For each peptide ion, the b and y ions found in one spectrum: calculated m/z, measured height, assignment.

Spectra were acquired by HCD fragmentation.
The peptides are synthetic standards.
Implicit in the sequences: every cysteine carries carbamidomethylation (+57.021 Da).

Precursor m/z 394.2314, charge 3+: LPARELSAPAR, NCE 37
mz=172.108 int=16 <y3++>
mz=175.119 int=66 <y1>
mz=211.144 int=1 <b2>
mz=246.156 int=14 <y2>
mz=284.166 int=5 <b5++>
mz=343.209 int=57 <y3>
mz=414.246 int=20 <y4>
mz=450.257 int=7 <y8++>
mz=485.775 int=48 <y9++>
mz=501.278 int=32 <y5>
mz=534.301 int=100 <y10++>
mz=567.325 int=9 <b5>
mz=614.362 int=17 <y6>
mz=743.405 int=25 <y7>

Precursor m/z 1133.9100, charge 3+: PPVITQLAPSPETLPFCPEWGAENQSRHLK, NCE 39
mz=147.113 int=6 <y1>
mz=195.113 int=15 <b2>
mz=260.197 int=5 <y2>
mz=294.181 int=83 <b3>
mz=397.256 int=10 <y3>
mz=407.265 int=100 <b4>
mz=508.313 int=27 <b5>
mz=553.357 int=6 <y4>
mz=636.372 int=52 <b6>
mz=640.389 int=12 <y5>
mz=663.339 int=4 <y11++>
mz=749.456 int=55 <b7>
mz=768.448 int=7 <y6>
mz=776.387 int=14 <y13++>
mz=820.493 int=95 <b8>
mz=856.402 int=5 <y14++>
mz=882.490 int=24 <y7>
mz=978.463 int=5 <y16++>
mz=1004.578 int=32 <b10>
mz=1011.533 int=14 <y8>
mz=1082.570 int=10 <y9>
mz=1139.592 int=41 <y10>
mz=1230.673 int=5 <b12>
mz=1325.671 int=28 <y11>
mz=1331.721 int=6 <b13>
mz=1454.714 int=6 <y12>
mz=1551.766 int=52 <y13>
mz=1553.774 int=18 <y27++>
mz=1711.797 int=9 <y14>
mz=1955.918 int=13 <y16>

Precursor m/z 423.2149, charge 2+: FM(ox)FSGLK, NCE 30
mz=147.113 int=35 <y1>
mz=260.197 int=11 <y2>
mz=295.111 int=20 <b2>
mz=317.218 int=15 <y3>
mz=349.681 int=3 <y6++>
mz=404.250 int=23 <y4>
mz=551.319 int=100 <y5>
mz=698.354 int=44 <y6>

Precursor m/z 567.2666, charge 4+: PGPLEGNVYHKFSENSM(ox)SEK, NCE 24
mz=147.113 int=19 <y1>
mz=155.081 int=49 <b2>
mz=299.131 int=8 <y5++>
mz=356.153 int=8 <y6++>
mz=363.187 int=8 <y3>
mz=365.218 int=16 <b4>
mz=476.242 int=4 <b13+++>
mz=494.261 int=21 <b5>
mz=501.558 int=21 <y12+++>
mz=510.223 int=12 <y4>
mz=519.256 int=17 <b14+++>
mz=534.580 int=13 <y13+++>
mz=557.271 int=11 <b15+++>
mz=572.595 int=7 <y14+++>
mz=591.602 int=22 <y15+++>
mz=597.255 int=22 <y5>
mz=601.772 int=10 <y10++>
mz=634.616 int=10 <y16+++>
mz=665.325 int=46 <b7>
mz=670.301 int=72 <y11++>
mz=672.311 int=18 <y17+++>
mz=704.662 int=100 <y18+++>
mz=707.318 int=9 <b19+++>
mz=711.298 int=16 <y6>
mz=723.669 int=85 <y19+++>
mz=751.833 int=88 <y12++>
mz=764.394 int=32 <b8>
mz=778.381 int=8 <b14++>
mz=801.367 int=11 <y13++>
mz=886.899 int=12 <y15++>
mz=951.420 int=14 <y16++>
mz=952.436 int=7 <b17++>

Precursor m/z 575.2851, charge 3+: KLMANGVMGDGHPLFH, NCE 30
mz=156.077 int=100 <y1>
mz=242.186 int=6 <b2>
mz=303.145 int=11 <y2>
mz=308.168 int=4 <b6++>
mz=354.185 int=4 <y6++>
mz=373.227 int=2 <b3>
mz=440.209 int=5 <y8++>
mz=451.733 int=6 <b9++>
mz=505.729 int=6 <y9++>
mz=513.282 int=31 <y4>
mz=558.307 int=4 <b5>
mz=606.287 int=9 <b12++>
mz=615.328 int=8 <b6>
mz=640.796 int=4 <y12++>
mz=676.314 int=7 <y13++>
mz=707.362 int=5 <y6>
mz=711.355 int=5 <b14++>
mz=714.397 int=9 <b7>
mz=741.834 int=10 <y14++>
mz=784.889 int=3 <b15++>
mz=798.377 int=7 <y15++>
mz=845.437 int=3 <b8>
mz=879.411 int=14 <y8>
mz=902.459 int=3 <b9>
mz=1010.451 int=12 <y9>
mz=1017.486 int=4 <b10>